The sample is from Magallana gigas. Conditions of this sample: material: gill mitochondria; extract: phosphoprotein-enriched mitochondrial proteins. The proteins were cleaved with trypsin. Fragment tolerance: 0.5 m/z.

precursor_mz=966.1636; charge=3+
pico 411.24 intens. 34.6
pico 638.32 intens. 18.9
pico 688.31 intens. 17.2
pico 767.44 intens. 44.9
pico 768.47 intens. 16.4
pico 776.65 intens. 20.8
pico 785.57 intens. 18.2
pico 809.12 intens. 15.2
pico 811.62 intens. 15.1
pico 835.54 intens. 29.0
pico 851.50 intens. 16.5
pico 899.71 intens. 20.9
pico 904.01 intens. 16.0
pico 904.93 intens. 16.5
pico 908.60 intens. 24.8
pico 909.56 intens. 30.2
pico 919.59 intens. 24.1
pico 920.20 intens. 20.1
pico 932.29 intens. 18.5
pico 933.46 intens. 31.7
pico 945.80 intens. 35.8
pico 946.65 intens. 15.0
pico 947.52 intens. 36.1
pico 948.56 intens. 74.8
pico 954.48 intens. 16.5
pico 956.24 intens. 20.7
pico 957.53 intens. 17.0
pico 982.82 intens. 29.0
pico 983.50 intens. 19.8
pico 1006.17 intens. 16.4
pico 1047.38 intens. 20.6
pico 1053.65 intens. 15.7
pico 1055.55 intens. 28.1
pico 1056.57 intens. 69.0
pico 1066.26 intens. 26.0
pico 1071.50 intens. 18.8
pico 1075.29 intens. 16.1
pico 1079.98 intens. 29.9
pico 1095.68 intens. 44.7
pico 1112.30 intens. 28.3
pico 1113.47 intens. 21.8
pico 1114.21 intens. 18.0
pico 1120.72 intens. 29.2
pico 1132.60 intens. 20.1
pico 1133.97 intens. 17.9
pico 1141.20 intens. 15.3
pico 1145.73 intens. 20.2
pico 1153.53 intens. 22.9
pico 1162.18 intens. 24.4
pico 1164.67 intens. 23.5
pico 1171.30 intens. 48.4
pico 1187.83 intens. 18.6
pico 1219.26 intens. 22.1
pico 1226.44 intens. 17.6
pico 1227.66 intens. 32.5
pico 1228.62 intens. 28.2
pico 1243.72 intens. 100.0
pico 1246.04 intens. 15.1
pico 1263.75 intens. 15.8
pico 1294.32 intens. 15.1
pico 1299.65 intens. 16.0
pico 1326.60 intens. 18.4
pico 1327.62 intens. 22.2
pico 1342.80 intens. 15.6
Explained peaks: [(411.24, "y3 +TYK"), (638.32, "y5 +NI"), (767.44, "y6 +E"), (1227.66, "y10"), (1326.60, "y11 +V"), (1056.57, "y18 2+"), (1171.30, "y20 2+ +TE"), (1263.75, "y22 2+ +AL"), (785.57, "b8"), (835.54, "b16 2+"), (1243.72, "b23 2+"), (1294.32, "b24 2+ +T"), (768.47, "y6 isotope"), (1228.62, "y10 isotope")]
Best candidate: AVSLALTEFPILN[+0.9840]SIVDANC[+57.0215]ENITYK 55%; alternatively AVSLALTEFPILNSIVDAN[+0.9840]C[+57.0215]ENITYK 20%; alternatively AVSLALTEFPILNSIVDANC[+57.0215]EN[+0.9840]ITYK 5%
Positional isomers that this scan does not fully resolve.